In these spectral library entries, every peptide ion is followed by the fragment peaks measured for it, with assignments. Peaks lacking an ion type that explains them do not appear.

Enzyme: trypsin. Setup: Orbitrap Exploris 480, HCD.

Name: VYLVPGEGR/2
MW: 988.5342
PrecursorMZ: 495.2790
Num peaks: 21
102.055 26 immonium E
136.077 298 immonium Y
155.083 23 int. PG
158.092 24 y1-NH3
169.134 19 int. VP-CO
175.120 122 y1
185.165 59 int. LV-CO
197.129 18 int. VP
213.161 26 int. LV
232.141 71 y2
235.145 331 a2
258.134 71 y5²⁺
263.141 526 b2
277.156 48 int. YL
376.225 250 b3
498.230 41 y5-NH3
515.260 999 y5
597.306 22 y6-NH3
614.328 216 y6
727.413 456 y7
890.483 82 y8
Confidence in the match: 0.99

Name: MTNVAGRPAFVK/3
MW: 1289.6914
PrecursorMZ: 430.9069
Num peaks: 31
104.053 999 immonium M
120.081 306 immonium F
129.067 40 int. AG
129.103 343 y1-H2O
130.087 322 y1-NH3
147.114 500 y1
186.125 486 int. NV-CO
198.089 94 int. TN-H2O
205.102 338 a2
214.121 111 int. NV
215.087 87 b2-H2O
216.099 406 int. TN
233.097 155 b2
246.183 161 y2
315.169 49 int. TNV
329.128 49 b3-H2O
347.137 48 b3
387.738 116 y7²⁺
423.255 367 y8²⁺
472.790 299 y9²⁺
521.298 92 y10-NH3²⁺
529.811 588 y10²⁺
561.348 72 y5
571.333 79 y11-H2O²⁺
571.824 151 y11-NH3²⁺
580.334 761 y11²⁺
713.341 57 b7-NH3
774.461 183 y7
828.478 46 y8-NH3
845.502 784 y8
944.572 232 y9
Confidence in the match: 0.99

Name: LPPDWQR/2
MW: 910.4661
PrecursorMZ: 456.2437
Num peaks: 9
112.088 57 immonium R-NH3
175.120 290 y1
183.151 239 a2
211.146 114 b2
351.172 100 y5²⁺
399.700 618 y6²⁺
489.260 124 y3
604.287 62 y4
701.340 999 y5
Confidence in the match: 0.95

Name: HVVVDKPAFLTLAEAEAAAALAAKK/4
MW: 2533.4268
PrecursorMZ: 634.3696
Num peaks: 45
102.055 815 immonium E
110.072 316 immonium H
120.082 120 immonium F
129.103 368 y1-H2O
143.083 189 int. AA
147.114 128 y1
201.089 390 int. AE
209.142 287 y4²⁺
237.137 651 b2
275.212 140 y2
316.166 93 int. PAF
336.203 157 b3
336.727 218 y7²⁺
346.246 127 y3
407.761 210 y9²⁺
417.285 285 y4
423.748 109 b8²⁺
435.269 89 b4
463.282 128 y10-H2O²⁺
497.284 93 b9²⁺
530.369 319 y5
553.826 103 b10²⁺
595.337 140 b11-H2O²⁺
598.000 164 b17³⁺
601.406 660 y6
604.352 194 b11²⁺
651.882 237 b12-H2O²⁺
660.895 368 b12²⁺
672.448 715 y7
678.387 145 b6
687.404 151 b13-H2O²⁺
696.409 473 b13²⁺
714.913 166 y15²⁺
743.482 793 y8
751.927 206 b14-H2O²⁺
760.933 999 b14²⁺
787.446 192 b15-H2O²⁺
796.445 515 b15²⁺
814.521 561 y9
845.483 180 prec³⁺
860.972 394 b16²⁺
896.491 143 b17²⁺
896.994 204 b17²⁺+i
943.564 249 y10
1014.601 195 y11
Confidence in the match: 0.99